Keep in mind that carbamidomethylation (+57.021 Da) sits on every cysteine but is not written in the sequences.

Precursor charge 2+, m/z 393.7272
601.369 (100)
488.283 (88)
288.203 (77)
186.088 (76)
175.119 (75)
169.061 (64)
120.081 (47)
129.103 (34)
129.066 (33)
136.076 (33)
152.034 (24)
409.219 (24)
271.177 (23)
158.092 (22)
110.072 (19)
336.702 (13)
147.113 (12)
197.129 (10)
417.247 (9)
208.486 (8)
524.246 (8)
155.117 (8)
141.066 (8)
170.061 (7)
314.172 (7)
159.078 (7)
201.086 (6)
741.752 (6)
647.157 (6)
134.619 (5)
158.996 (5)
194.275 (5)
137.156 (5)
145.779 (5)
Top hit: GQIAELR (85%)
Mods: none | Molecular formula: C33H59N11O11 | Error: +0.4 ppm | Observed mass: 785.440 Da
Marked peaks: 601.369 is y(5), 488.283 is y(4), 288.203 is y(2), 186.088 is b(2), 175.119 is y(1), 169.061 is b(2)-NH3, 271.177 is a(3), 158.092 is a(2), 417.247 is y(3), 314.172 is int IAE, 201.086 is int AE

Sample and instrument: Organism of origin: Homo sapiens. Sample details: run type: fraction series; material: kidney cortex biopsy, pooled; fraction: gel slice 08. Protein digestion was performed with trypsin. The measurements were made on Q Exactive HF.